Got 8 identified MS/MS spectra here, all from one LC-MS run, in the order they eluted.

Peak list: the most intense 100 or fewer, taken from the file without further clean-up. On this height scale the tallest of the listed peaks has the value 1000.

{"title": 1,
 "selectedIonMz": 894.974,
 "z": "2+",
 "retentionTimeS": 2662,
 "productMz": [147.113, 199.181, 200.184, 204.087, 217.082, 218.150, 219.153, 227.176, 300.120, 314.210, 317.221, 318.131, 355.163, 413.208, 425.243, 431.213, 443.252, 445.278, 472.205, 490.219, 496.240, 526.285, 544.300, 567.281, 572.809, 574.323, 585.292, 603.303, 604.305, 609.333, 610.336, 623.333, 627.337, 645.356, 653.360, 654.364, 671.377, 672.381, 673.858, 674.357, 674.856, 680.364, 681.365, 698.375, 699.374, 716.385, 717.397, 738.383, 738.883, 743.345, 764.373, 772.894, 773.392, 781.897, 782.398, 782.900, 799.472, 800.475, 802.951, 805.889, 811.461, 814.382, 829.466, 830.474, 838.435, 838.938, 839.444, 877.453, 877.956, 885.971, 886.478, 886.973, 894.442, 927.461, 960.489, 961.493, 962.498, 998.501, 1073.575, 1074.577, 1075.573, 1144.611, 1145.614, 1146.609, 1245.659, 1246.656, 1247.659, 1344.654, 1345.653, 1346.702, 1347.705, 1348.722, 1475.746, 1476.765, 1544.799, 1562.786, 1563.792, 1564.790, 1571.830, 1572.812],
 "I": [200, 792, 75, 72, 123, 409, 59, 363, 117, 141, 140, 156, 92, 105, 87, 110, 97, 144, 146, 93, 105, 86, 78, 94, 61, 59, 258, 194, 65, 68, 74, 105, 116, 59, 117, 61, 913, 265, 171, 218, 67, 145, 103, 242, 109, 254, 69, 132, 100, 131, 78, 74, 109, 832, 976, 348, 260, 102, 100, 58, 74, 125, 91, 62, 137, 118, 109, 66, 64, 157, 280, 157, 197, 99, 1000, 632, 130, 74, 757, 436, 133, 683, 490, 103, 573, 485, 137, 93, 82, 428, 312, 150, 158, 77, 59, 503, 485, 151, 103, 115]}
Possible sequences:
  LISETTAIC[+58.0055]KPEQVAK 90%
Organism: Mus musculus
Annotated peaks: 960.489 [y8] | 782.398 [y14++ M+1] | 671.377 [y6] | 781.897 [y14++] | 199.181 [a2] | 1073.575 [y9] | 1144.611 [y10] | 961.493 [y8 M+1] | 1245.659 [y11] | 1562.786 [y14] | 1145.614 [y10 M+1] | 1246.656 [y11 M+1] | 1563.792 [y14 M+1] | 1074.577 [y9 M+1] | 1346.702 [y12] | 218.150 [y2] | 227.176 [b2] | 782.900 [y14++ M+2] | 1347.705 [y12 M+1] | 886.478 [prec-NH3++] | 672.381 [y6 M+1] | 799.472 [y7] | 716.385 [b7] | 698.375 [b7-H2O] | 674.357 [y12++ M+1] | 147.113 [y1] | 673.858 [y12++] | 1475.746 [y13] | 885.971 [prec-H2O++] | 886.973 [prec-NH3++ M+1] | 318.131 [internal SET] | 1564.790 [y14 M+2] | 1348.722 [y12 M+2] | 445.278 [y4] | 314.210 [b3] | 317.221 [y3] | 838.435 [y15++] | 1247.659 [y11 M+2] | 1075.573 [y9 M+2] | 738.383 [y13++] | 962.498 [y8 M+2] | 217.082 [internal SE] | 838.938 [y15++ M+1] | 300.120 [internal SET-H2O] | 653.360 [y6-H2O] | 627.337 [b6-H2O] | 1572.812 [b14 M+1] | 431.213 [internal ISET] | 699.374 [b7-H2O M+1] | 839.444 [y15++ M+2] | 773.392 [y14-NH3++] | 623.333 [y11++] | 1146.609 [y10 M+2] | 1571.830 [b14] | 800.475 [y7 M+1] | 738.883 [y13++ M+1] | 443.252 [b4] | 355.163 [internal PEQ] | 829.466 [b8] | 425.243 [b4-H2O] | 526.285 [b5-H2O] | 544.300 [b5] | 1476.765 [y13 M+1] | 200.184 [a2 M+1] | 811.461 [b8-H2O] | 772.894 [y14-H2O++] | 717.397 [b7 M+1] | 674.856 [y12++ M+2] | 830.474 [b8 M+1] | 654.364 [y6-H2O M+1] | 572.809 [y10++] | 219.153 [y2 M+1] | 645.356 [b6] | 574.323 [y5]

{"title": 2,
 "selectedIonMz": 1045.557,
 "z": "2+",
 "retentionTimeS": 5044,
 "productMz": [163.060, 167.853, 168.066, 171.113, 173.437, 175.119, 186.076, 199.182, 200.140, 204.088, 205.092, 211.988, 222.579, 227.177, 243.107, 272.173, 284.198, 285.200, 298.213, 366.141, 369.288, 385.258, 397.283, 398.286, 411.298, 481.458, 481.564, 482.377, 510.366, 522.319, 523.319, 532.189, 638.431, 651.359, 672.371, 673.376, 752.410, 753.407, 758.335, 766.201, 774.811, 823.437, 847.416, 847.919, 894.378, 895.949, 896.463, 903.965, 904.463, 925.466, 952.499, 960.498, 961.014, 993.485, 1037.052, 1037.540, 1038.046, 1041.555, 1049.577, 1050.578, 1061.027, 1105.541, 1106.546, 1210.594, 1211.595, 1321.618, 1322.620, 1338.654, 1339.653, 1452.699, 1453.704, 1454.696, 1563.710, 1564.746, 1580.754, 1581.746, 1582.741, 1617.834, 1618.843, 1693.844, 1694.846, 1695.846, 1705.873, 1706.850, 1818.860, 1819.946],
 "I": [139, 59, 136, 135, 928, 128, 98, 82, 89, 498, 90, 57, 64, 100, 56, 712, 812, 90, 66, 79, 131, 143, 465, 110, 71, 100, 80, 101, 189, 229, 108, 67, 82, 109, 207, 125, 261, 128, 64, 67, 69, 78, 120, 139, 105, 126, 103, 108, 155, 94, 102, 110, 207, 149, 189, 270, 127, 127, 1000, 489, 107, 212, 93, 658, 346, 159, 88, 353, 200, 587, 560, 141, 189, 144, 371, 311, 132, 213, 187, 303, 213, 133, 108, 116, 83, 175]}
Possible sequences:
  AVLLLQNQC[+58.0055]PSITEHIPR 90%
Organism: Mus musculus
Annotated peaks: 1049.577 [y9] | 284.198 [b3] | 272.173 [y2] | 1210.594 [y10] | 1452.699 [y12] | 1453.704 [y12 M+1] | 1050.578 [y9 M+1] | 397.283 [b4] | 1580.754 [y13] | 1338.654 [y11] | 1211.595 [y10 M+1] | 1581.746 [y13 M+1] | 1693.844 [y14] | 1037.540 [prec-NH3++ M+1] | 752.410 [y6] | 522.319 [y4] | 1694.846 [y14 M+1] | 961.014 [y16++ M+1] | 1339.653 [y11 M+1] | 1037.052 [prec-NH3++] | 1563.710 [y13-NH3] | 510.366 [b5] | 1321.618 [y11-NH3] | 904.463 [y15++ M+1] | 385.258 [y3] | 1454.696 [y12 M+2] | 847.919 [y14++ M+1] | 171.113 [b2] | 1695.846 [y14 M+2] | 1582.741 [y13 M+2] | 369.288 [a4] | 175.119 [y1] | 753.407 [y6 M+1] | 1041.555 [b9] | 1038.046 [prec-NH3++ M+2] | 847.416 [y14++] | 1706.850 [b15 M+1] | 398.286 [b4 M+1] | 960.498 [y16++] | 651.359 [y5] | 523.319 [y4 M+1] | 903.965 [y15++] | 1705.873 [b15] | 482.377 [a5] | 227.177 [internal LL] | 285.200 [b3 M+1] | 1322.620 [y11-NH3 M+1] | 638.431 [b6] | 199.182 [internal LL-CO] | 532.189 [internal QNQC[+58.0055]] | 243.107 [internal QN]

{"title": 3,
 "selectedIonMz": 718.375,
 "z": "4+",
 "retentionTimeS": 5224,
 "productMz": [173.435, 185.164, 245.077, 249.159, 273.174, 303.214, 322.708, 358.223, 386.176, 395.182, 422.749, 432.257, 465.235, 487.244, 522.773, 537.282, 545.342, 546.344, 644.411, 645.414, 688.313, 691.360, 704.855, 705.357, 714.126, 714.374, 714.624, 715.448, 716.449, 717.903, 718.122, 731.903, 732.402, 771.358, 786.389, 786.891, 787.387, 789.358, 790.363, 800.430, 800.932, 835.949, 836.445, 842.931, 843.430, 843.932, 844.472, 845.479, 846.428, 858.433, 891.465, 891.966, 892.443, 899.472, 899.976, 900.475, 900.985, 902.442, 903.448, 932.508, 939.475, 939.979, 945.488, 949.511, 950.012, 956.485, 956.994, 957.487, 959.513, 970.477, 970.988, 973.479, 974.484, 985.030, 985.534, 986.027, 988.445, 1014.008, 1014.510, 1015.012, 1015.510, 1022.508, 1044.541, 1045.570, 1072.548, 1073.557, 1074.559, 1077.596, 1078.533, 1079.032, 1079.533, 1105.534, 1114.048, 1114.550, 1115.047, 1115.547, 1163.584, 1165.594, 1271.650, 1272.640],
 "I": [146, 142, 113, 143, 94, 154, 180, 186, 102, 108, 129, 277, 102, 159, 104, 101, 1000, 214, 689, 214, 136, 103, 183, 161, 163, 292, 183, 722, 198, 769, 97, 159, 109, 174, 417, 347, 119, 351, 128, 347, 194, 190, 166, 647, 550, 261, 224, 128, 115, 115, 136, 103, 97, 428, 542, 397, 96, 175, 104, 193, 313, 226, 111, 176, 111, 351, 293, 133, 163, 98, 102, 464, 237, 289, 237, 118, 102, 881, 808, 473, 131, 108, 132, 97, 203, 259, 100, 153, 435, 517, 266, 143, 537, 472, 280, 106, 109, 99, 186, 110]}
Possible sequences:
  LRC[+58.0055]EQTLAVQAHYILNDEAVLERK 90%
Organism: Mus musculus
Annotated peaks: 545.342 [y4] | 1014.008 [b17++] | 1014.510 [b17++ M+1] | 715.448 [y6] | 644.411 [y5] | 842.931 [b14++] | 843.430 [b14++ M+1] | 899.976 [y15++] | 1114.048 [b19++] | 1079.032 [b18++ M+1] | 1015.012 [b17++ M+2] | 1114.550 [b19++ M+1] | 973.479 [b8] | 1078.533 [b18++] | 899.472 [b15++] | 786.389 [b13++] | 900.475 [y15++ M+1] | 789.358 [b6] | 956.485 [b16++] | 800.430 [y13++] | 786.891 [b13++ M+1] | 956.994 [b16++ M+1] | 714.374 [prec-NH3++++ M+1] | 985.030 [y17++] | 1115.047 [b19++ M+2] | 432.257 [y3] | 1079.533 [b18++ M+2] | 843.932 [b14++ M+2] | 1073.557 [y9] | 974.484 [b8 M+1] | 985.534 [y17++ M+1] | 546.344 [y4 M+1] | 645.414 [y5 M+1] | 1072.548 [b9] | 716.449 [y6 M+1] | 800.932 [y13++ M+1] | 835.949 [y14++] | 358.223 [y6++] | 1271.650 [b11] | 704.855 [b12++] | 714.624 [prec-NH3++++ M+2] | 322.708 [y5++] | 949.511 [y16++] | 902.442 [b7] | 836.445 [y14++ M+1] | 959.513 [y8] | 714.126 [prec-NH3++++] | 705.357 [b12++ M+1] | 731.903 [y12++] | 487.244 [b8++] | 303.214 [y2] | 1105.534 [b19-NH3++] | 688.313 [b5] | 891.465 [y15-NH3++] | 957.487 [b16++ M+2] | 1044.541 [a9] | 1015.510 [b17++ M+3] | 422.749 [y7++] | 790.363 [b6 M+1] | 787.387 [b13++ M+2] | 986.027 [y17++ M+2] | 245.077 [internal DE] | 950.012 [y16++ M+1] | 945.488 [a8] | 1272.640 [b11 M+1] | 1163.584 [b20++] | 732.402 [y12++ M+1] | 395.182 [b6++] | 1115.547 [b19++ M+3] | 903.448 [b7 M+1] | 891.966 [y15-NH3++ M+1] | 386.176 [b6-H2O++] | 537.282 [y9++] | 1074.559 [y9 M+1] | 900.985 [y15++ M+2] | 273.174 [y4++]

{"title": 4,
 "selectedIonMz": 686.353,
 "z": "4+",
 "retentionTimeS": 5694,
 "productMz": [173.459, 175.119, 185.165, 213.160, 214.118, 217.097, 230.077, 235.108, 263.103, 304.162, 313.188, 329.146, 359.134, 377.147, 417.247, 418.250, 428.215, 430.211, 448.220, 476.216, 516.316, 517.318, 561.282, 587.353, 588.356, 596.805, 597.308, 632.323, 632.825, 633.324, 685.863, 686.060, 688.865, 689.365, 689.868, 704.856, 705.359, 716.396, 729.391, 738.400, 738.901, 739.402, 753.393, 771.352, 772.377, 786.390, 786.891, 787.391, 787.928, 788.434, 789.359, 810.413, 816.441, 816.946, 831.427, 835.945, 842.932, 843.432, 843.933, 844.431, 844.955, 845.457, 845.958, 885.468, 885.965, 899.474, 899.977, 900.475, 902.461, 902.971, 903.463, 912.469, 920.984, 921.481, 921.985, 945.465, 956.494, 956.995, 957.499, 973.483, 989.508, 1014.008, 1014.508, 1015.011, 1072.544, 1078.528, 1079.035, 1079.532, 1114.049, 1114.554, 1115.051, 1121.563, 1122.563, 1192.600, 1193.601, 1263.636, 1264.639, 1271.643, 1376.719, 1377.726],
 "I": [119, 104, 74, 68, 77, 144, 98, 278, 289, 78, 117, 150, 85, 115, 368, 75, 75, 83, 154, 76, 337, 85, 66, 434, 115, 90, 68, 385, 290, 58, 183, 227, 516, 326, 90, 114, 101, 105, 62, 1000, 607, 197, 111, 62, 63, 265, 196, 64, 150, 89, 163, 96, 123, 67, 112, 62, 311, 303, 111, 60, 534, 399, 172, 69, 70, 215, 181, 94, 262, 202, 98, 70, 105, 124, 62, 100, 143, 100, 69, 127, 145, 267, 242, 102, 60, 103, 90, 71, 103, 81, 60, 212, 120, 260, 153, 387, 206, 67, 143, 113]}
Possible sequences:
  LRC[+58.0055]EQTLAVQAHYILNDEAVLER 90%
Organism: Mus musculus
Annotated peaks: 587.353 [y5] | 417.247 [y3] | 516.316 [y4] | 842.932 [b14++] | 843.432 [b14++ M+1] | 1014.008 [b17++] | 786.390 [b13++] | 1014.508 [b17++ M+1] | 899.474 [b15++] | 786.891 [b13++ M+1] | 899.977 [b15++ M+1] | 789.359 [b6] | 956.494 [b16++] | 973.483 [b8] | 921.481 [y16++ M+1] | 588.356 [y5 M+1] | 704.856 [b12++] | 831.427 [y7] | 843.933 [b14++ M+2] | 716.396 [y6] | 920.984 [y16++] | 175.119 [y1] | 1114.049 [b19++] | 1078.528 [b18++] | 1015.011 [b17++ M+2] | 705.359 [b12++ M+1] | 956.995 [b16++ M+1] | 945.465 [y8] | 900.475 [b15++ M+2] | 1079.035 [b18++ M+1] | 517.318 [y4 M+1] | 1114.554 [b19++ M+1] | 304.162 [y2] | 418.250 [y3 M+1] | 1079.532 [b18++ M+2] | 885.965 [y15++ M+1] | 912.469 [y16-NH3++] | 885.468 [y15++] | 957.499 [b16++ M+2] | 1271.643 [b11] | 787.391 [b13++ M+2] | 771.352 [b6-H2O] | 921.985 [y16++ M+2] | 844.431 [b14++ M+3] | 1115.051 [b19++ M+2] | 1072.544 [b9]

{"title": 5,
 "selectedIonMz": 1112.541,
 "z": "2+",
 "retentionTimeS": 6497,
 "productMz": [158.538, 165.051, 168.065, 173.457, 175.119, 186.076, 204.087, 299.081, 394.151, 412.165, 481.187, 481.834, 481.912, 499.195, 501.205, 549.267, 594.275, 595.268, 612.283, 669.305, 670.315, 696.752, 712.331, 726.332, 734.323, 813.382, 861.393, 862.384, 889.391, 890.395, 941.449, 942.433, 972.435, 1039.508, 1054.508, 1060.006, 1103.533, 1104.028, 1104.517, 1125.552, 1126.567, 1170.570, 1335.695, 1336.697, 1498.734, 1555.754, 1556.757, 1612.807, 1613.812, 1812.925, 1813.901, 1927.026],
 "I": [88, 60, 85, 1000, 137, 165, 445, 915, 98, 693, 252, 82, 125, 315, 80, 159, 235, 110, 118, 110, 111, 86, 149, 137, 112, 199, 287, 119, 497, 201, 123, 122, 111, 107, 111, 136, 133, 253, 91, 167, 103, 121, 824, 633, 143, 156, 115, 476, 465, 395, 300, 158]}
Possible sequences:
  C[+58.0055]HLSLGGYPLAIQTYTWDK 90%
Organism: Mus musculus
Annotated peaks: 299.081 [b2] | 1335.695 [y11] | 412.165 [b3] | 1336.697 [y11 M+1] | 889.391 [b8] | 1612.807 [y14] | 1613.812 [y14 M+1] | 1812.925 [y16] | 499.195 [b4] | 1813.901 [y16 M+1] | 861.393 [a8] | 1104.028 [prec-NH3++] | 481.187 [b4-H2O] | 594.275 [b5-H2O] | 890.395 [b8 M+1] | 813.382 [y6] | 1125.552 [y9] | 549.267 [y4] | 712.331 [y5] | 726.332 [b7] | 1103.533 [prec-H2O++] | 941.449 [y7] | 1170.570 [b11] | 862.384 [a8 M+1] | 612.283 [b5] | 1054.508 [y8] | 669.305 [b6] | 595.268 [b5-H2O M+1] | 1039.508 [b18++] | 1126.567 [y9 M+1] | 394.151 [b3-H2O] | 1104.517 [prec-NH3++ M+1]

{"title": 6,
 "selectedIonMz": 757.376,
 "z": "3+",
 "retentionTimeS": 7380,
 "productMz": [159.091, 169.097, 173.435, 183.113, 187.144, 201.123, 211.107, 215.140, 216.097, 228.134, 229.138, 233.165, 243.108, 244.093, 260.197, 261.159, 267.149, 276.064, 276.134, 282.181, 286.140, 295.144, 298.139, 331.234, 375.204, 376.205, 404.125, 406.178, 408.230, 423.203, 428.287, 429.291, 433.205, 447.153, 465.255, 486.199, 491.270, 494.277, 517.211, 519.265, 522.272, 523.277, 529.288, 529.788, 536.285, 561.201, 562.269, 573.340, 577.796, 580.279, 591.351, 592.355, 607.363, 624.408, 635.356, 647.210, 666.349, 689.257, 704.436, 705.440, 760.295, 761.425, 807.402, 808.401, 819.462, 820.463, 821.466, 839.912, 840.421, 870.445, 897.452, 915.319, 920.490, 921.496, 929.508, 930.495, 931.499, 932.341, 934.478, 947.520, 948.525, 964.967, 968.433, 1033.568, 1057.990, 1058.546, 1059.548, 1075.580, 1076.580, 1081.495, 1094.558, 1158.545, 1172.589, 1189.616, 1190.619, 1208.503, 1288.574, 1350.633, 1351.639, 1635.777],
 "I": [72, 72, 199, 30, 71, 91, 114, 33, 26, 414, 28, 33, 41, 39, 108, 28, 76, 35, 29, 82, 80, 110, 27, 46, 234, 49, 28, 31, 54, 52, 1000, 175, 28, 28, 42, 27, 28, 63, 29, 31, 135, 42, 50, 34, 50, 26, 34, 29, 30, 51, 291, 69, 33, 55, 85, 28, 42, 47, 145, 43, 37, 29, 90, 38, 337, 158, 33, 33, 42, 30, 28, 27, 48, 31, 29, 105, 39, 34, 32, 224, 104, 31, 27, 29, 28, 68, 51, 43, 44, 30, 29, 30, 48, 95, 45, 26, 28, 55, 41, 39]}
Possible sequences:
  VQFFIGDLC[+58.0055]NQQDLYPALK 90%
Organism: Mus musculus
Annotated peaks: 428.287 [y4] | 228.134 [b2] | 819.462 [y7] | 591.351 [y5] | 375.204 [b3] | 947.520 [y8] | 429.291 [y4 M+1] | 820.463 [y7 M+1] | 704.436 [y6] | 522.272 [b4] | 211.107 [b2-NH3] | 295.144 [internal FF] | 260.197 [y2] | 930.495 [y8-NH3] | 948.525 [y8 M+1] | 1189.616 [y10] | 807.402 [b7] | 635.356 [b5] | 282.181 [internal PAL] | 286.140 [internal IGD] | 267.149 [internal FF-CO] | 169.097 [internal PA] | 592.355 [y5 M+1] | 1058.546 [y9-NH3] | 494.277 [a4] | 1350.633 [y11] | 408.230 [internal FFI] | 423.203 [internal QFF] | 1059.548 [y9-NH3 M+1] | 536.285 [internal QFFI] | 529.288 [y9-H2O++] | 376.205 [b3 M+1] | 920.490 [b8] | 1172.589 [y10-NH3] | 331.234 [y3] | 1190.619 [y10 M+1] | 1076.580 [y9 M+1] | 1075.580 [y9] | 705.440 [y6 M+1] | 465.255 [y8-H2O++] | 523.277 [b4 M+1] | 1351.639 [y11 M+1] | 243.108 [internal NQ] | 931.499 [y8-NH3 M+1] | 244.093 [internal QD] | 1635.777 [y14] | 808.401 [b7 M+1] | 276.064 [internal C[+58.0055]N] | 529.788 [y9-H2O++ M+1] | 233.165 [internal FI-CO] | 821.466 [y7 M+2] | 607.363 [a5] | 921.496 [b8 M+1] | 1081.495 [b9] | 276.134 [internal QF] | 929.508 [y8-H2O] | 517.211 [internal LC[+58.0055]NQ] | 447.153 [internal GDLC[+58.0055]] | 261.159 [internal FI] | 229.138 [b2 M+1] | 433.205 [internal FIGD] | 404.125 [internal C[+58.0055]NQ] | 486.199 [internal NQQD] | 216.097 [internal QD-CO]

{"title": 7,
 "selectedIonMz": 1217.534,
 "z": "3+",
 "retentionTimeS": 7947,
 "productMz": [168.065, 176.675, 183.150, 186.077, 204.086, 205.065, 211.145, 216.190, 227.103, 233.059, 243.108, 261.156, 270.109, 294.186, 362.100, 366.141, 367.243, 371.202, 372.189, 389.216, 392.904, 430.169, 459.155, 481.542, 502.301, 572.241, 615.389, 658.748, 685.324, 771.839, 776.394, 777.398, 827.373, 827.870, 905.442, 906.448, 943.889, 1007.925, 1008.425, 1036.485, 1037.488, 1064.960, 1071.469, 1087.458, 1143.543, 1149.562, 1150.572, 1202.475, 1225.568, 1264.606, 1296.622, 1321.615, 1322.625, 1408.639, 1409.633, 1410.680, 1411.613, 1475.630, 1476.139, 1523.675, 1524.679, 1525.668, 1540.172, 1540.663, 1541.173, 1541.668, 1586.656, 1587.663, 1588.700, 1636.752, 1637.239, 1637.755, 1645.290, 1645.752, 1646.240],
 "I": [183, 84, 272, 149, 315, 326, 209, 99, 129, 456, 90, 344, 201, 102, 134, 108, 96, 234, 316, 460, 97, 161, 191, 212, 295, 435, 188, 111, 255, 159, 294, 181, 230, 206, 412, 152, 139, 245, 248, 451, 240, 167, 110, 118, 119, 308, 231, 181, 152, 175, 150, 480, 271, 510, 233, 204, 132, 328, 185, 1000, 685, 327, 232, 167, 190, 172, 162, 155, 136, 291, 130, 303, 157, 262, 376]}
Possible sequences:
  AC[+58.0055]EPIIQNFC[+58.0055]HDVADNQIDSGDLMEC[+58.0055]LIQNK 90%
Organism: Mus musculus
Annotated peaks: 1523.675 [y13] | 1524.679 [y13 M+1] | 1408.639 [y12] | 1321.615 [y11] | 389.216 [y3] | 233.059 [b2] | 1036.485 [y8] | 572.241 [b5] | 905.442 [y7] | 261.156 [y2] | 1525.668 [y13 M+2] | 205.065 [a2] | 372.189 [y3-NH3] | 1149.562 [y9] | 1637.755 [y14 M+1] | 502.301 [y4] | 776.394 [y6] | 1636.752 [y14] | 183.150 [internal PI-CO] | 1322.625 [y11 M+1] | 685.324 [b6] | 1008.425 [b17++ M+1] | 1007.925 [b17++] | 1037.488 [y8 M+1] | 371.202 [y3-H2O] | 1409.633 [y12 M+1] | 1540.172 [y26++] | 1150.572 [y9 M+1] | 211.145 [internal PI] | 459.155 [b4] | 1541.173 [y26++ M+2] | 615.389 [y5] | 777.398 [y6 M+1] | 1264.606 [y10] | 1541.668 [y26++ M+3] | 1540.663 [y26++ M+1] | 1586.656 [b13] | 1587.663 [b13 M+1] | 906.448 [y7 M+1] | 943.889 [b16++] | 362.100 [b3] | 227.103 [internal EP] | 243.108 [internal QN]

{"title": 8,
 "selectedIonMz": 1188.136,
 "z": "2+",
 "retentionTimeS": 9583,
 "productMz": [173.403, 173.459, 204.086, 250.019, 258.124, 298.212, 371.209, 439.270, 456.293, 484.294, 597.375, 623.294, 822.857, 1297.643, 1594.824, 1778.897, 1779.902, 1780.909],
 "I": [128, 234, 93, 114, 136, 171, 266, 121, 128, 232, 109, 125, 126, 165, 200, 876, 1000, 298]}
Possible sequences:
  LLAWLPSPSLYGLLIDSSC[+58.0055]IR 90%
Organism: Mus musculus
Annotated peaks: 1779.902 [y16 M+1] | 1778.897 [y16] | 1780.909 [y16 M+2] | 371.209 [internal LAW] | 484.294 [b4] | 1594.824 [y14] | 298.212 [b3] | 1297.643 [y11] | 258.124 [internal AW] | 456.293 [a4] | 597.375 [b5]

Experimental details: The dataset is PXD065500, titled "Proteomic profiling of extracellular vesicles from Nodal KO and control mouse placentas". Source organism: Mus musculus. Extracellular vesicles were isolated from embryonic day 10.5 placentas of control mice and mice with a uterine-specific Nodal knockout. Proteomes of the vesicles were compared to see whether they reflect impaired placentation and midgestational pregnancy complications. EVs from digested placenta isolated by size exclusion chromatography; proteins stacked in SDS-PAGE gel band, reduced, alkylated, trypsin digested; nanoLC EASY-Spray C18, 3 h gradient, Orbitrap Fusion, HCD. Conditions of this sample: material: placental extracellular vesicles; time: embryonic day 10.5; extract: size exclusion chromatography EVs, gel band. Proteolysis was carried out with trypsin. Instrument = Orbitrap Fusion.